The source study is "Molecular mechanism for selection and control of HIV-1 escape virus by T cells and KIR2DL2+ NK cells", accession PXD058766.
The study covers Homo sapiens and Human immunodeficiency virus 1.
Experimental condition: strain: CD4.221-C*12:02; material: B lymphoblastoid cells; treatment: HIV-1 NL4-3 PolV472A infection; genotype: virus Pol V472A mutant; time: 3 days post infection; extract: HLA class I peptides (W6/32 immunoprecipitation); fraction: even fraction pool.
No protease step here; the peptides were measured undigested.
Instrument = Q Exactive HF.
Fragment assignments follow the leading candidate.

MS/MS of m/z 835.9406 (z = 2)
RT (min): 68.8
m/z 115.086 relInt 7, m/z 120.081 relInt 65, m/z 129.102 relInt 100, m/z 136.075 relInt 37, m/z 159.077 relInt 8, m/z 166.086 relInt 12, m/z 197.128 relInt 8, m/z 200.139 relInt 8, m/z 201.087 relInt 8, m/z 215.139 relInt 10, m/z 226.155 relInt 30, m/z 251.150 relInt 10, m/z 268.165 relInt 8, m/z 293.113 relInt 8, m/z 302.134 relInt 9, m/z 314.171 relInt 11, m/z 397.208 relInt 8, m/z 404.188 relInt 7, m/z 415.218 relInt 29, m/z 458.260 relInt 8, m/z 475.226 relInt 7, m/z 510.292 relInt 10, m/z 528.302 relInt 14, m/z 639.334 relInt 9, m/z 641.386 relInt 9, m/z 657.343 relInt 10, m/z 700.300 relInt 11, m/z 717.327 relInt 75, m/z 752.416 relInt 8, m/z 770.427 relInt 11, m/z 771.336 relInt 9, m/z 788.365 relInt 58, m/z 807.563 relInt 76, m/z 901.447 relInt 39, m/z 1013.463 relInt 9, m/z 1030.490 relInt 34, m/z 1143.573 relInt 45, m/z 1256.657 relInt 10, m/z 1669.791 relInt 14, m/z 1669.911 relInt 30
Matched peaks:
m/z 197.13: b2-H2O
m/z 201.09: AE internal
m/z 215.14: b2
m/z 268.17: b3-H2O
m/z 302.13: TAE internal
m/z 314.17: AEI internal
m/z 397.21: b4-H2O
m/z 404.19: y3
m/z 415.22: b4
m/z 475.23: y4
m/z 510.29: b5-H2O
m/z 528.30: b5
m/z 641.39: b6
m/z 700.30: y7-NH3
m/z 717.33: y7
m/z 752.42: b7-H2O
m/z 770.43: b7
m/z 771.34: y8-NH3
m/z 788.37: y8
m/z 901.45: y9
m/z 1013.46: y10-NH3
m/z 1030.49: y10
m/z 1143.57: y11
m/z 1256.66: y12
Putative peptide: LTAEILELAGNAARDN 99%
PTMs: none
Molecular formula: C70H119N21O26
Theoretical neutral mass: 1669.8635 Da
Precursor mass error: +1.9 ppm
Explained intensity: 51%
Cleavages seen: 9 of 15
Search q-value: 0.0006
Order not shown by the fragments: L1-T2, A3-E4, G10-A12, R14-N16